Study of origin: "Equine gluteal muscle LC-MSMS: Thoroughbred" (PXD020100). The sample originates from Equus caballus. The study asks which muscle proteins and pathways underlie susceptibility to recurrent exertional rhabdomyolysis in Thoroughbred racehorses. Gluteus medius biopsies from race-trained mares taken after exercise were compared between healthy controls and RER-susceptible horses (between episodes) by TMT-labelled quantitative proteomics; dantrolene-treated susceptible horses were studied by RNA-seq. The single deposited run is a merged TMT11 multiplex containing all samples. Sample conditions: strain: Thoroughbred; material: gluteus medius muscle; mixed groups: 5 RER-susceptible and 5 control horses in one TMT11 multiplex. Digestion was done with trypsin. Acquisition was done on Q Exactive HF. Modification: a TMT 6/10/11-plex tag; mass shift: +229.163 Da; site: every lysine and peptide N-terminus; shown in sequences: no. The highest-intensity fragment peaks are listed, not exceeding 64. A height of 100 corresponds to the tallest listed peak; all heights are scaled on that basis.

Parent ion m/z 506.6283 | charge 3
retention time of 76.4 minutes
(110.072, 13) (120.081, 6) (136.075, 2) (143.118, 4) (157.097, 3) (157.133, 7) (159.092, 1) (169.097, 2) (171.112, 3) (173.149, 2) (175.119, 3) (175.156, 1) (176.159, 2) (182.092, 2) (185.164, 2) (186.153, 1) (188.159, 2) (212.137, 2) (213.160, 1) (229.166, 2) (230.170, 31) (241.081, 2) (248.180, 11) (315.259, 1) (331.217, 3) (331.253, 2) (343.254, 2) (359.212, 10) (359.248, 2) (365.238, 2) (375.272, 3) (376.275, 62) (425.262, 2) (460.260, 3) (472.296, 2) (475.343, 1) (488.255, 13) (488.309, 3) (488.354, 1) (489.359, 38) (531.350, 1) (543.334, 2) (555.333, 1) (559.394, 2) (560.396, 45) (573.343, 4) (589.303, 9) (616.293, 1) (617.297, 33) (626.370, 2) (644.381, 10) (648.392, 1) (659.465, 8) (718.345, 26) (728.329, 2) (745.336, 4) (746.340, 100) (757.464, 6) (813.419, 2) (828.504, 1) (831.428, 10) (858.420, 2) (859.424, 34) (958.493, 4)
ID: EEEELVALK (prob. 99%)
Mods: only the fixed ones
Molecular formula: C62[13C]8H118N12[15N]2O22
Monoisotopic mass: 1516.8754 Da
Error: -8.1 ppm
Matched intensity: 78%
Neutral mass: 1516.863 Da
Matched peaks:
376.275: y1
489.359: y2
560.396: y3
659.465: y4
359.212: b1
488.255: b2
617.297: b3
746.340: b4
859.424: b5
958.493: b6
359.248: y1-NH3
728.329: b4-H2O
331.217: a1
460.260: a2
589.303: a3
718.345: a4
831.428: a5
143.118: int. VA-CO
171.112: int. VA
185.164: int. LV-CO
213.160: int. LV
230.170: cleaved tag